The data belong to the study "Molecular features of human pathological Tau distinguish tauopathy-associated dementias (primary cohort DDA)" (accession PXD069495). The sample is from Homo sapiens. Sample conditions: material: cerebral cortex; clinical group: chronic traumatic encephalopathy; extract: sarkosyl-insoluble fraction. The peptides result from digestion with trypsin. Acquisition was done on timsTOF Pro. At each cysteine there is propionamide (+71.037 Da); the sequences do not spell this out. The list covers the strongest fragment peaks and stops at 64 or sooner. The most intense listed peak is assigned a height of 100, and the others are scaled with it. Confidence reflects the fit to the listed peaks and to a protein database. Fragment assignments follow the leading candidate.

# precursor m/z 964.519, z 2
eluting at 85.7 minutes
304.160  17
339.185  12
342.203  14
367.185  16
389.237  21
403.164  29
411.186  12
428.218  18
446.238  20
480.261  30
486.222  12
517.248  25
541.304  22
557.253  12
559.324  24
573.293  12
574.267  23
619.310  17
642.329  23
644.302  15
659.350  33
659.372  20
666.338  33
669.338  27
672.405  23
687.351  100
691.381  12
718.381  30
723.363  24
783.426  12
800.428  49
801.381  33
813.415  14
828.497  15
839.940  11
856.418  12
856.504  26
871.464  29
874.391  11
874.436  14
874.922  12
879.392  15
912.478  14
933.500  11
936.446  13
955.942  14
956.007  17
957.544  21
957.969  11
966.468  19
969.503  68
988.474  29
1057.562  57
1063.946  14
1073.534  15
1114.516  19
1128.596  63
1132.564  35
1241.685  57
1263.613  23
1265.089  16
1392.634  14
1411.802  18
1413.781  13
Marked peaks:
mz,ion
304.160,y2 +ER
446.238,y4 +AA
559.324,y5 +L
672.405,y6 +L
828.497,y8 +GV
1057.562,y10 +ND
1128.596,y11 +A
1241.685,y12 +L
1411.802,y14 +GI
517.248,b5
574.267,b6 +G
687.351,b7 +I
800.428,b8 +L
871.464,b9 +A
428.218,y4-H2O
541.304,y5-H2O
669.338,b7-H2O
956.007,prec-NH3++
What it could be: {"AGTCLGILANDGVLLAAER": 0.99}
Modified residues: only the fixed ones
Monoisotopic mass: 1927.0197 Da
Source protein: Proteasome subunit alpha type-4 (PSMA4, P25789)
Protein positions: 31-49
Protein's organism: Homo sapiens
Residues whose order the peaks leave open: A1-L5, N10-D11, G12-V13, E18-R19